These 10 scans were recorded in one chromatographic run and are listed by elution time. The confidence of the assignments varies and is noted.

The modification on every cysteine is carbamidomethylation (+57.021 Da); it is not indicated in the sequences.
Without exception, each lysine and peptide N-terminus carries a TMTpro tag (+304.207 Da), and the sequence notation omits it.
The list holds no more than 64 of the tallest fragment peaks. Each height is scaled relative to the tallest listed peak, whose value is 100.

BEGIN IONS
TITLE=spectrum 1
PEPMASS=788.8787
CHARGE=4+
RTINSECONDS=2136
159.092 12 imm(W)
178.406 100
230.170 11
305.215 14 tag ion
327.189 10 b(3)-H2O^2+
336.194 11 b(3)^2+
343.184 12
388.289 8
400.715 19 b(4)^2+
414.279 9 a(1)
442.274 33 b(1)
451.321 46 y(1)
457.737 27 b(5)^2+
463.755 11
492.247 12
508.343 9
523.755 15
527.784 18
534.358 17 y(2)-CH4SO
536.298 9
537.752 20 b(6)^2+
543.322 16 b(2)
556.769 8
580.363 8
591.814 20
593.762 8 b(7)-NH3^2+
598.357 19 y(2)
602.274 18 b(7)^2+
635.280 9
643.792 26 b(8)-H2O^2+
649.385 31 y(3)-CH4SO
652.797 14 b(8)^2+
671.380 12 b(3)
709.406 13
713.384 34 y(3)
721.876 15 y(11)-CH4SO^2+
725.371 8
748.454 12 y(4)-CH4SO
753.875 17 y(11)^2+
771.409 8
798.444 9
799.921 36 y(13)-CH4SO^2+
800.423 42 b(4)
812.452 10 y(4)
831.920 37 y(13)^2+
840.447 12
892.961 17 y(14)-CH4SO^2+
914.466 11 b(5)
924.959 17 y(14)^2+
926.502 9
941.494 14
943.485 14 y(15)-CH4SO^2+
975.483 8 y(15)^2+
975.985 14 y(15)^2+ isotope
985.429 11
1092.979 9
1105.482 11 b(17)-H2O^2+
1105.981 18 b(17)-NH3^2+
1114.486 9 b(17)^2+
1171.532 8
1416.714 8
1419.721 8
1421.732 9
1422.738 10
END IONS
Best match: HTQENCETWGVNGETGTLVDM(+15.99)K plus a sodium ion in place of a proton (+21.982 Da), site not determined (confidence 90%)
Measured neutral mass: 3151.486 Da

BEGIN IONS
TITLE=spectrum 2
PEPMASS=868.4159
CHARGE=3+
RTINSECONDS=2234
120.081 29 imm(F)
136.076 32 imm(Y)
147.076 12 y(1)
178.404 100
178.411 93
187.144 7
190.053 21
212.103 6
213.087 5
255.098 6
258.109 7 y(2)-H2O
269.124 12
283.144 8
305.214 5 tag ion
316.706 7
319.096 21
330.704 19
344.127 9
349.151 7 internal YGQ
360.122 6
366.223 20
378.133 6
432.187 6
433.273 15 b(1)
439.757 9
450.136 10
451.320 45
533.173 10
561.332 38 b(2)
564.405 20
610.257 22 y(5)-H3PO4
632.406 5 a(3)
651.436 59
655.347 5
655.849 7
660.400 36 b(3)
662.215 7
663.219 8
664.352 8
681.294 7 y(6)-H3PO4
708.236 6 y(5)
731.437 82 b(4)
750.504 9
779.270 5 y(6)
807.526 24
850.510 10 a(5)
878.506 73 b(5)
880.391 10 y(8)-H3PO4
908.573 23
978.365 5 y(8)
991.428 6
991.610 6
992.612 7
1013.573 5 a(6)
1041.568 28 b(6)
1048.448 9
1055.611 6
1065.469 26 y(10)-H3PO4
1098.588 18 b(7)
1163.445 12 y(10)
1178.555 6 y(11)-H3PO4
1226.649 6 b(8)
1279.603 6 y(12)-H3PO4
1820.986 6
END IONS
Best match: QQVAFYGQTLGQAQAHS(+79.97)QEQ (confidence 95%)
Modified residues: phosphorylation on S17 | Monoisotopic mass: 2602.2138 Da | Measured neutral mass: 2602.226 Da

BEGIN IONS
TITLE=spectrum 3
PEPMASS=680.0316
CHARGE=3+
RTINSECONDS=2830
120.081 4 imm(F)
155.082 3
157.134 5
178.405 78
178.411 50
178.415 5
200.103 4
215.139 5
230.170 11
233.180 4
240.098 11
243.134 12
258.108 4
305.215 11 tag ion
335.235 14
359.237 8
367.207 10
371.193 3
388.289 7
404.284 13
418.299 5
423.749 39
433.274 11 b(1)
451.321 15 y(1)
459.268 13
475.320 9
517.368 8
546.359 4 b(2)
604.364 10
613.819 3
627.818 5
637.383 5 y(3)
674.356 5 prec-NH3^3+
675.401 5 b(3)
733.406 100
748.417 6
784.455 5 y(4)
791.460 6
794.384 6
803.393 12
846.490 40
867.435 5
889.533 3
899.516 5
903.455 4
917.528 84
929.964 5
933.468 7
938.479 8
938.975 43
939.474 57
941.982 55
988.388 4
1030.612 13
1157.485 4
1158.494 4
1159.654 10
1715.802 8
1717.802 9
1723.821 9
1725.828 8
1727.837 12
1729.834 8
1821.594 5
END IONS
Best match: QLENSLNEFGEK plus a sodium ion in place of a proton (+21.982 Da), site not determined (confidence 35%)
Measured neutral mass: 2037.073 Da

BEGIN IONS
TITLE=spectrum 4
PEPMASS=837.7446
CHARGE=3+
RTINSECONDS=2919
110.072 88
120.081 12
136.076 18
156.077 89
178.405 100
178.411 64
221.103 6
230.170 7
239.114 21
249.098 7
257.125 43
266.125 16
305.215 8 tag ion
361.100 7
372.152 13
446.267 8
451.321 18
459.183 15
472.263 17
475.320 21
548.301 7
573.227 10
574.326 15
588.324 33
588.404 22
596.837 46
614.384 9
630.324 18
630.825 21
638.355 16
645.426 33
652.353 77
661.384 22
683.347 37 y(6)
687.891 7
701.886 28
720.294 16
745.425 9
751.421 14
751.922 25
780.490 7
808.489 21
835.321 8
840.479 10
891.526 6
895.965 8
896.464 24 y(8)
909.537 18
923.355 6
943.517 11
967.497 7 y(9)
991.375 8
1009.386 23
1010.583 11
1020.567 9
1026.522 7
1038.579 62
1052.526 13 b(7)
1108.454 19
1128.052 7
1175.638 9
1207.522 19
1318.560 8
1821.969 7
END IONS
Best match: EM(+15.99)SADVVCMSLANVPPGEQR as its M+1 isotope (confidence 35%) / MDSEDVYDDVETIPM(+15.99)K (confidence 25%)
Different peptides fit this precursor.
Measured neutral mass: 2510.212 Da (M+1 peak)

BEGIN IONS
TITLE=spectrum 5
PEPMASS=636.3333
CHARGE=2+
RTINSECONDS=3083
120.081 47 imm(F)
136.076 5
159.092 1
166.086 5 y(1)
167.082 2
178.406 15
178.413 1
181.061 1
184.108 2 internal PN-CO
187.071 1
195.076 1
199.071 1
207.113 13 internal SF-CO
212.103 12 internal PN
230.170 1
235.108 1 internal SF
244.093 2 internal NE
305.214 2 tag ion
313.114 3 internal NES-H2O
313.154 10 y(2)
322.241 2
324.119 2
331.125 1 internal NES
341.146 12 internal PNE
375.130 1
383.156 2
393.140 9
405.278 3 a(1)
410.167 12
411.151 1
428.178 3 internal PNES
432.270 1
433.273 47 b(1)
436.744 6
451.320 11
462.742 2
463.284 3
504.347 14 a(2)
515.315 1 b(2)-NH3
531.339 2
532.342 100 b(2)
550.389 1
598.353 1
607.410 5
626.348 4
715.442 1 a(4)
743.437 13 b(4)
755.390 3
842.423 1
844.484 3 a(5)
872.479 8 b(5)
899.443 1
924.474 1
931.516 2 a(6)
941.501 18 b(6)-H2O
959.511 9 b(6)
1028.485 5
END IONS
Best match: QVPNESFF (confidence 99%)
Modified residues: only the fixed ones | Monoisotopic mass: 1270.6518 Da | Measured neutral mass: 1270.652 Da

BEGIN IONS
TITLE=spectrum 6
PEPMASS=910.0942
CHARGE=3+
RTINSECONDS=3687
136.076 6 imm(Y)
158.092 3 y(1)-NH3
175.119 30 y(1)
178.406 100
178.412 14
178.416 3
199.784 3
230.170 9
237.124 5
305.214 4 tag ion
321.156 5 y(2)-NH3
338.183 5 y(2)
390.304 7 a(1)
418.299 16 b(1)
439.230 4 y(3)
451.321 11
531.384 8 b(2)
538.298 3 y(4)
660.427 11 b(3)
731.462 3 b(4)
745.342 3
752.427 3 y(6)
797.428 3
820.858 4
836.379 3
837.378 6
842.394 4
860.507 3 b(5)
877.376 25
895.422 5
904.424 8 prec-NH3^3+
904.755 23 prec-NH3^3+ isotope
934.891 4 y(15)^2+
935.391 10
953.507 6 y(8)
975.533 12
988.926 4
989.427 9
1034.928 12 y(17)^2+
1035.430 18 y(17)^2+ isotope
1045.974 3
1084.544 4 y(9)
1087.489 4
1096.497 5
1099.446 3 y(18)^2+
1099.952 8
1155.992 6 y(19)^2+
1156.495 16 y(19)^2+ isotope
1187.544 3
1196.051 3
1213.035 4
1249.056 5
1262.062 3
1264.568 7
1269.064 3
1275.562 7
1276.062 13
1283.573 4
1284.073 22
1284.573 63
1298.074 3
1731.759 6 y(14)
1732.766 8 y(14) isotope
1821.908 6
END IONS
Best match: LIEAEDNMNCQMSNITVTYR + a sodium ion in place of a proton (+21.982 Da) (site open) (confidence 90%)
Measured neutral mass: 2727.261 Da

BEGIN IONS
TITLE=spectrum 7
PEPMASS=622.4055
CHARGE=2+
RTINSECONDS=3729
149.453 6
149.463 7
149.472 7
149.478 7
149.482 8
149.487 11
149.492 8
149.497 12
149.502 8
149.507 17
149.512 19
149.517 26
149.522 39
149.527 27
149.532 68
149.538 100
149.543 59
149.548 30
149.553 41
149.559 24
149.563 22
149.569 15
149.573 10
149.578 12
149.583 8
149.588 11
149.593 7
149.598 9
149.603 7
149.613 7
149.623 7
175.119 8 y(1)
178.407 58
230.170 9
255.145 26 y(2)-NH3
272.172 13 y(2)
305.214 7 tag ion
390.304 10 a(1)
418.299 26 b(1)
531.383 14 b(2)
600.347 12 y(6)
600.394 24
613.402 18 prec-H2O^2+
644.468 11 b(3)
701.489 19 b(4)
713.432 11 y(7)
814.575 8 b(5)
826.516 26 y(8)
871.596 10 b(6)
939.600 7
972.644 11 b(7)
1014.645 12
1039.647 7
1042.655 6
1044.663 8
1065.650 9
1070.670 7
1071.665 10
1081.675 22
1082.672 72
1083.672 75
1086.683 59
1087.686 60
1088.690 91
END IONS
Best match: ILLGLGTPR (confidence 99%)
Modified residues: only the fixed ones | Monoisotopic mass: 1242.7984 Da | Measured neutral mass: 1242.796 Da

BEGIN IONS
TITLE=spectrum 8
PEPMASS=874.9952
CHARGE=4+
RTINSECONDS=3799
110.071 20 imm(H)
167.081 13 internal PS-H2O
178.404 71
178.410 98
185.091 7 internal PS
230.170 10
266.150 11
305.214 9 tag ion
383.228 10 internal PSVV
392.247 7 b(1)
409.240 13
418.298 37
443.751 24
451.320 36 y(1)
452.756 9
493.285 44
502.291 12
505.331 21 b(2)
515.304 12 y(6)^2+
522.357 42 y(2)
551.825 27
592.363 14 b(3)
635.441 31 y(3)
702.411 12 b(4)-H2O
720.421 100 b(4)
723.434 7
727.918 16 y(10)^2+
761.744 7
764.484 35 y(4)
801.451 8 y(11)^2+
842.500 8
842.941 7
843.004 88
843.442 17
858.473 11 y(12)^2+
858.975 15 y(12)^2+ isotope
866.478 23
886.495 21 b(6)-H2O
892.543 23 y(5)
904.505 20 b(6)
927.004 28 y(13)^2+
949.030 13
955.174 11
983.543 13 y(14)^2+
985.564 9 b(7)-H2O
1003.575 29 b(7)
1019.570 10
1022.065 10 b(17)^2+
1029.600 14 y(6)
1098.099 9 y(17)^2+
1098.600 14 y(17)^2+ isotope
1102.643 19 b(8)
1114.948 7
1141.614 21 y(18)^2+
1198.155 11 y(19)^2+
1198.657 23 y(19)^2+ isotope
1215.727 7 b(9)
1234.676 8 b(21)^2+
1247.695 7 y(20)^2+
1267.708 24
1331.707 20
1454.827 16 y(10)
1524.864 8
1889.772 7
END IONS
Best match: SLSQPSVVLSGTAIHNFPTVQHQELAK (confidence 99%)
Modified residues: only the fixed ones | Monoisotopic mass: 3495.9335 Da | Measured neutral mass: 3495.952 Da

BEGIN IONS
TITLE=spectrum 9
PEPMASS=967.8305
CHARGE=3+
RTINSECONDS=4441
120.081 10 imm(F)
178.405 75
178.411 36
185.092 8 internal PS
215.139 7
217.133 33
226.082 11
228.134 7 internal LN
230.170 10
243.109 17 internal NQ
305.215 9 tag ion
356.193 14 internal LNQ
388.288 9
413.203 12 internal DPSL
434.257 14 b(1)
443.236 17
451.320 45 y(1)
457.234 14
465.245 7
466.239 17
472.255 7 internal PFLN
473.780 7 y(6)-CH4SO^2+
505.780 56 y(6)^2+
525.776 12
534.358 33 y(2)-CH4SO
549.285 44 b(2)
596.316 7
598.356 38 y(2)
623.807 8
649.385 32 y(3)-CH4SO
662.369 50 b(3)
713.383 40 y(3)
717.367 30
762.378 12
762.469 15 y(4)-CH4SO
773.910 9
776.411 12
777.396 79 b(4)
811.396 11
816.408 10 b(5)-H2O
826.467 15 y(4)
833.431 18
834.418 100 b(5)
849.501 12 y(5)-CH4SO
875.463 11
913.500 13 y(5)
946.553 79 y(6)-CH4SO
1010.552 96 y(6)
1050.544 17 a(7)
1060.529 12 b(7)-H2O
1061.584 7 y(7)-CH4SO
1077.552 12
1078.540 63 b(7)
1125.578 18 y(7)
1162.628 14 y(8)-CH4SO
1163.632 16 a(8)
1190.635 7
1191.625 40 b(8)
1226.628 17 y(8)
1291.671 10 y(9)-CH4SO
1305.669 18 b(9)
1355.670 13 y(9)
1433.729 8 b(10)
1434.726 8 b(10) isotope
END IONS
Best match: EDLN(+0.98)GPFLNQLETDPSLDM(+15.99)K (confidence 98%)
Modified residues: deamidation on N4 and oxidation on M19 | Monoisotopic mass: 2900.4611 Da | Measured neutral mass: 2900.470 Da

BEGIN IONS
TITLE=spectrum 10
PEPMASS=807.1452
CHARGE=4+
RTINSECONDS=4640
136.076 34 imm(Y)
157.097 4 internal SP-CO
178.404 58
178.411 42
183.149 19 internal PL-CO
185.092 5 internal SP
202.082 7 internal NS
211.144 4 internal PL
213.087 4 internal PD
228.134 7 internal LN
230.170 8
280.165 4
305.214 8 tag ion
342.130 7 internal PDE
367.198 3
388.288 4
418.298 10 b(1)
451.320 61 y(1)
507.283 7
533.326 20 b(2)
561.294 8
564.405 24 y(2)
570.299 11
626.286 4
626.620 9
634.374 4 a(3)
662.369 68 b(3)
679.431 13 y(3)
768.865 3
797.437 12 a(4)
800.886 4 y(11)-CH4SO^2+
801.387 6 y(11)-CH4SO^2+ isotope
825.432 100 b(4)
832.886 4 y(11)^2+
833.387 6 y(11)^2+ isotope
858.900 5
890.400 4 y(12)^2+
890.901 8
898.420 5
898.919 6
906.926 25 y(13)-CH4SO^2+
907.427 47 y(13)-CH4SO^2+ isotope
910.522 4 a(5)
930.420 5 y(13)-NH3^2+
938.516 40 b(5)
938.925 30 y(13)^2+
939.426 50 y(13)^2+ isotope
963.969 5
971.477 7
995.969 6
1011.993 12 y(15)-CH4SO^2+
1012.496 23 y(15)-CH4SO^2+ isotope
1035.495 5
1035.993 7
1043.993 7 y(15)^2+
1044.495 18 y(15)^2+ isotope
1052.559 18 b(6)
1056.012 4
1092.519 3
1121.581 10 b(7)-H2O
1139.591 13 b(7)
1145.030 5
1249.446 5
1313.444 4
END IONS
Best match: LDEYLNSPLPDEIDENSM(+15.99)EDIK plus a sodium ion in place of a proton (+21.982 Da), site not determined (confidence 90%)
Measured neutral mass: 3224.552 Da

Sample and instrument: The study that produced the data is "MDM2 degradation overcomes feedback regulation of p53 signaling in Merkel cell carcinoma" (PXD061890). Sample: Homo sapiens. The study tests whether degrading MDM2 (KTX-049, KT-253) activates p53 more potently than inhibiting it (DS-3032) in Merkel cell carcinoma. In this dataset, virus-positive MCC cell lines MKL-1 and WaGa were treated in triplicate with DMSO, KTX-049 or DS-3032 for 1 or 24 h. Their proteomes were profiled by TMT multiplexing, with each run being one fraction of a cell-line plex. The sample was digested using trypsin. Instrument = Orbitrap Fusion Lumos; fragmentation = HCD.